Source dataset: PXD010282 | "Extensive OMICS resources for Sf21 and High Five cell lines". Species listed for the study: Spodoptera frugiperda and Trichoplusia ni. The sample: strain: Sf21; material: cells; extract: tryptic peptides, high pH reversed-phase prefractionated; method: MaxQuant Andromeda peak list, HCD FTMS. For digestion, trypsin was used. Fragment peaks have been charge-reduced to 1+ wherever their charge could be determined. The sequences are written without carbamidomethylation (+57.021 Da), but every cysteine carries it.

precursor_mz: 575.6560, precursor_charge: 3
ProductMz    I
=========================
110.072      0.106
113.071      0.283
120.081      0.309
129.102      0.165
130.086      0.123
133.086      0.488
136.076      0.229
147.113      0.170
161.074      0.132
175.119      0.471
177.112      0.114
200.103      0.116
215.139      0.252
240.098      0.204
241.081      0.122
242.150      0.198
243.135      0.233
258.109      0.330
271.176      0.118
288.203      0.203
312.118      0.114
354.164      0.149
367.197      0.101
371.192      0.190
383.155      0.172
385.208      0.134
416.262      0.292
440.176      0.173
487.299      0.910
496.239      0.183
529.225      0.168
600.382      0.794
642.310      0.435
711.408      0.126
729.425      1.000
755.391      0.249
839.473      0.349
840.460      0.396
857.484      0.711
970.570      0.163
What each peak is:
175.12	y1
200.10	int. AQ
215.14	a2
240.10	int. EQ-H2O
242.15	int. LQ
243.14	b2
258.11	int. EQ
271.18	y2-NH3
288.20	y2
354.16	b3-NH3
371.19	b3
385.21	int. EAAL
416.26	y3
487.30	y4
600.38	y5
642.31	b6
711.41	y6-H2O
729.43	y6
755.39	b7
839.47	y7-H2O
840.46	y7-NH3
857.48	y7
970.57	y8
Shortlist:
#1 IEQEAALLQELAQLR 0.99
Calculated monoisotopic mass: 1723.9468 Da; Mass error: -0.4 ppm; Explained intensity: 72%; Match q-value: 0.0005; Neutral mass: 1723.946 Da